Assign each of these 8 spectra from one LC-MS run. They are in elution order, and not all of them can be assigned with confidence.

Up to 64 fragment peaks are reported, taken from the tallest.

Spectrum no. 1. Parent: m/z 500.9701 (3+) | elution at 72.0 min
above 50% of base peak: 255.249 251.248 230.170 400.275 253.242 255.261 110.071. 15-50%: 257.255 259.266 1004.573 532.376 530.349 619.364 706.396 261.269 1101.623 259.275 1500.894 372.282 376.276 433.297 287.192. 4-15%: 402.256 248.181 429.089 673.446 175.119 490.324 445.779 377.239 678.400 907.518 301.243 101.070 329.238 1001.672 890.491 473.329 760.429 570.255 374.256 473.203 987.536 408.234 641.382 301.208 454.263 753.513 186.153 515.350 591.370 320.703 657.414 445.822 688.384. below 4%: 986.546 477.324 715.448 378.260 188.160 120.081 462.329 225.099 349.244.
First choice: [TMT6plex]-GIPPPYDK[TMT6plex]R
Probability correct: 0.99
Modifications: a TMT 6/10/11-plex tag on the N-terminus and a TMT 6/10/11-plex tag on K8; Bond coverage: 6 of 8; Protein: Large ribosomal subunit protein uL13 (A0A3Q2GHB8); Measured neutral mass: 1499.888 Da; Stretches of unproven order: P5-D7
Assigned peaks:
175.119,y1
230.170,cleaved tag
287.192,b1
372.282,a2
400.275,b2
454.263,y5++
473.203,internal-PPYD
515.350,y2-NH3
532.376,y2
570.255,internal-PPPYD
890.491,y5-NH3
907.518,y5
1004.573,y6
1101.623,y7
1500.894,parent

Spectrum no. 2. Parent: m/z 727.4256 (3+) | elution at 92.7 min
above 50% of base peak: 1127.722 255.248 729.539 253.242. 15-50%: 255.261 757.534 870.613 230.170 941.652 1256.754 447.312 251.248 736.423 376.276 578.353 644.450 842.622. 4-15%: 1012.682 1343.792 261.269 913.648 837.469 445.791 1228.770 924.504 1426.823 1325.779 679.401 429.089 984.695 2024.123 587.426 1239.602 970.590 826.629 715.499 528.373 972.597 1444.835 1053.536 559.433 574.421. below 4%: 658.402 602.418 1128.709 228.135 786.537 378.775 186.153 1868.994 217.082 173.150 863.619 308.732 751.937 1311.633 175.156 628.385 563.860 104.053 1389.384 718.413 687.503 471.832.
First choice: [TMT6plex]-K[TMT6plex]GILAADESTGTMAK[TMT6plex]
Probability correct: 0.99
Modifications: a TMT 6/10/11-plex tag on the N-terminus, a TMT 6/10/11-plex tag on K1 and a TMT 6/10/11-plex tag on K15; Bond coverage: 14 of 14; Measured neutral mass: 2179.255 Da; Stretches of unproven order: none
Assigned peaks:
104.053,immonium M
217.082,internal-ES
230.170,cleaved tag
376.276,y1
447.312,y2
559.433,a1
578.353,y3
587.426,b1
644.450,b2
679.401,y4
718.413,y5-H2O
729.539,a3
736.423,y5
757.534,b3
837.469,y6
842.622,a4
870.613,b4
924.504,y7
941.652,b5
984.695,a6
1012.682,b6
1053.536,y8
1127.722,b7
1228.770,a8
1239.602,y10
1256.754,b8
1325.779,b9-H2O
1343.792,b9
1426.823,b10-H2O
1444.835,b10

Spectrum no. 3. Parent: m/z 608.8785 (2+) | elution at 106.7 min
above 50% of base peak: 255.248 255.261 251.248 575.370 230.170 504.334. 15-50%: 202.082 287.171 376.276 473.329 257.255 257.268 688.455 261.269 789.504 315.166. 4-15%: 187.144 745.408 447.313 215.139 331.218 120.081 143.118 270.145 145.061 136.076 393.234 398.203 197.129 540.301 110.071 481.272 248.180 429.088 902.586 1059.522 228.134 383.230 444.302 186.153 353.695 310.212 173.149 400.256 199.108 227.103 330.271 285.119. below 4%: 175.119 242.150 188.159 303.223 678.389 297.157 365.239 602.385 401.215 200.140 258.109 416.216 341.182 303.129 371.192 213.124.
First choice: SGGLLTLAGAK[TMT6plex]
Probability correct: 0.99
Modifications: a TMT 6/10/11-plex tag on K11; Bond coverage: 9 of 10; Measured neutral mass: 1215.742 Da; Stretches of unproven order: S1-G2
Assigned peaks:
145.061,b2
202.082,b3
228.134,internal-GGL
230.170,cleaved tag
242.150,internal-LAG
287.171,a4
297.157,b4-H2O
315.166,b4
376.276,y1
447.313,y2
504.334,y3
575.370,y4
688.455,y5
789.504,y6
902.586,y7

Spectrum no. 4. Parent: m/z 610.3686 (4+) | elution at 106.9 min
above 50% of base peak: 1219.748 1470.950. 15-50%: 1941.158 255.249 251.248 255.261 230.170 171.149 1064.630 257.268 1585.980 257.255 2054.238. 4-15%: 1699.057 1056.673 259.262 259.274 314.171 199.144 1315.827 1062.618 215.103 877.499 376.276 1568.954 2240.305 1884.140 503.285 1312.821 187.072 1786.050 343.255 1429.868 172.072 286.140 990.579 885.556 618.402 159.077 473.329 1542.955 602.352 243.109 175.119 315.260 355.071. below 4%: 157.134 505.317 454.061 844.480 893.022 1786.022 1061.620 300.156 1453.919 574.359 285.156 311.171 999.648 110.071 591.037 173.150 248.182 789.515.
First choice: VVDALGNAIDGK[TMT6plex]GPLGSK[TMT6plex]IR
Probability correct: 0.99
Modifications: a TMT 6/10/11-plex tag on K12 and a TMT 6/10/11-plex tag on K18; Bond coverage: 13 of 19; Measured neutral mass: 2437.445 Da; Stretches of unproven order: G11-K12, P14-L15, G16-I19
Assigned peaks:
171.149,a2
175.119,y1
199.144,b2
230.170,cleaved tag
243.109,internal-GNA
285.156,internal-LGN
286.140,internal-VDA
300.156,internal-DAL
314.171,b3
789.515,y5
885.556,y13++
999.648,y7
1056.673,y8
1453.919,y10-NH3
1470.950,y10
1568.954,y11-NH3
1585.980,y11
1699.057,y12
1884.140,y14
1941.158,y15
2054.238,y16
2240.305,y18

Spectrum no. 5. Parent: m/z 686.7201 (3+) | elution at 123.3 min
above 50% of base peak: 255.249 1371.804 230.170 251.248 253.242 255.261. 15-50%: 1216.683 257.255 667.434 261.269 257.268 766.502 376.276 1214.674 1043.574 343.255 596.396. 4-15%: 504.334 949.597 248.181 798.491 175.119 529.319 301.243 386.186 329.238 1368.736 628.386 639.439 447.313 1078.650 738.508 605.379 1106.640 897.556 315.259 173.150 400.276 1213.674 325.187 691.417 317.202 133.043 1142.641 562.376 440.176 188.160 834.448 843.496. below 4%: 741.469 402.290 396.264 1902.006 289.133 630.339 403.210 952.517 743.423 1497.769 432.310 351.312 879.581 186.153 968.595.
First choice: [TMT6plex]-LPVGAVINC[Carbamidomethyl]ADNTGAK[TMT6plex]
Probability correct: 0.99
Modifications: a TMT 6/10/11-plex tag on the N-terminus, carbamidomethylation on C9 and a TMT 6/10/11-plex tag on K16; Bond coverage: 10 of 15; Protein: Large ribosomal subunit protein uL14 (A0A3Q2FKB4); Measured neutral mass: 2057.138 Da; Stretches of unproven order: P2-G4, N8-A10, D11-N12
Assigned peaks:
133.043,immonium C(cam)
230.170,cleaved tag
315.259,a1
343.255,b1
376.276,y1
447.313,y2
504.334,y3
596.396,b4
605.379,y4
639.439,a5
667.434,b5
738.508,a6
766.502,b6
834.448,y6
879.581,b7

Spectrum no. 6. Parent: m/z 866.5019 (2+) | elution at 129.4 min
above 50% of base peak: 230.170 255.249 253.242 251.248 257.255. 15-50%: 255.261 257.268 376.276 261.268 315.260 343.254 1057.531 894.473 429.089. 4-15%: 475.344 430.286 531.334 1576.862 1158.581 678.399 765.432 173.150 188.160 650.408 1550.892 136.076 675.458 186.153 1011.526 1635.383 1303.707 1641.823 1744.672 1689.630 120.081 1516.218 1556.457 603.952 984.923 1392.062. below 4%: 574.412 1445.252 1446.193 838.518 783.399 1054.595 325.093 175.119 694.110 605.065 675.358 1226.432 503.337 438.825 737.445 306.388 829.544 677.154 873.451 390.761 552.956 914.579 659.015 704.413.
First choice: [TMT6plex]-ISTFSEYTVVK[TMT6plex]
Probability correct: 0.99
Modifications: a TMT 6/10/11-plex tag on the N-terminus and a TMT 6/10/11-plex tag on K11; Bond coverage: 10 of 10; Protein: Alcohol dehydrogenase 1-like (A0A3Q2GMJ4); Measured neutral mass: 1730.989 Da; Stretches of unproven order: none
Assigned peaks:
120.081,immonium F
136.076,immonium Y
230.170,cleaved tag
315.260,a1
343.254,b1
376.276,y1
430.286,b2
475.344,y2
503.337,a3
531.334,b3
574.412,y3
650.408,a4
675.458,y4
678.399,b4
765.432,b5
838.518,y5
894.473,b6
1054.595,y7
1057.531,b7
1158.581,b8

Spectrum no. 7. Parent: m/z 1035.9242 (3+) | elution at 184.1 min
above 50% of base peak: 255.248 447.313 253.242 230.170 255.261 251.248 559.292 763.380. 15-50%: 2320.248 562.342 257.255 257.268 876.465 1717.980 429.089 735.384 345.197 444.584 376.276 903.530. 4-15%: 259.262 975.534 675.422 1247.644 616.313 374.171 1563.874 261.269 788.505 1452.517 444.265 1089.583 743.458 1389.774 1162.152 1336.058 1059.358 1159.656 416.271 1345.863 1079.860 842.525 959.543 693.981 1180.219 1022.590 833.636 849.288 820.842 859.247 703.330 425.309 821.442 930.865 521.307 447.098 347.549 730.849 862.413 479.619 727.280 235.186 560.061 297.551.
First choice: [TMT6plex]-DVDGFLVGGASLK[TMT6plex]PEFIDIINAK[TMT6plex]
Probability correct: 0.90
Modifications: a TMT 6/10/11-plex tag on the N-terminus, a TMT 6/10/11-plex tag on K13 and a TMT 6/10/11-plex tag on K23; Bond coverage: 12 of 22; Protein: Triosephosphate isomerase (A0A3Q2DJX4); Measured neutral mass: 3104.751 Da; Stretches of unproven order: A10-S11, L12-K13, P14-N21
Assigned peaks:
230.170,cleaved tag
345.197,b1
374.171,internal-PEF
376.276,y1
416.271,a2
444.265,b2
447.313,y2
559.292,b3
616.313,b4
735.384,a5
763.380,b5
876.465,b6
975.534,b7
1089.583,b9
1247.644,b11
1717.980,b13

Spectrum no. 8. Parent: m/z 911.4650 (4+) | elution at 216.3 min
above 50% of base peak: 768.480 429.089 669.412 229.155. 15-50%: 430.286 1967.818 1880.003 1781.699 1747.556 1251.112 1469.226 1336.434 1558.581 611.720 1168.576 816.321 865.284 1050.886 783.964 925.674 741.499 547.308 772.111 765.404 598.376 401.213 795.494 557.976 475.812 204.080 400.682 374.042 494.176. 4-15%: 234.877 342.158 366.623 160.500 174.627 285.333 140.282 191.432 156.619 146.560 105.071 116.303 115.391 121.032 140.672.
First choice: [TMT6plex]-TVPAAVPGIC[Carbamidomethyl]FLSGGQSEEEASLNLNAMNQVPL
Probability correct: 0.60
Measured neutral mass: 3641.831 Da
Assigned peaks:
229.155,y2
430.286,b2
598.376,b4
669.412,b5
768.480,b6

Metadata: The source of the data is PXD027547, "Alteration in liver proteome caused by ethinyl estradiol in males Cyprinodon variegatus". The biological material was derived from Cyprinodon variegatus. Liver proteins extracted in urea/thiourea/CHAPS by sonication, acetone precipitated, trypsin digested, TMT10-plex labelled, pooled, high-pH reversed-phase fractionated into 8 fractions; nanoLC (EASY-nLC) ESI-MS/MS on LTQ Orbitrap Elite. Experimental condition: run type: fraction series; material: liver; sex: male; TMT mix: 5 ethinyl estradiol 100 ng/L pools and 5 solvent control (DMSO) pools; time: 7 days exposure. Protease used: trypsin. Spectra were acquired on LTQ Orbitrap Elite.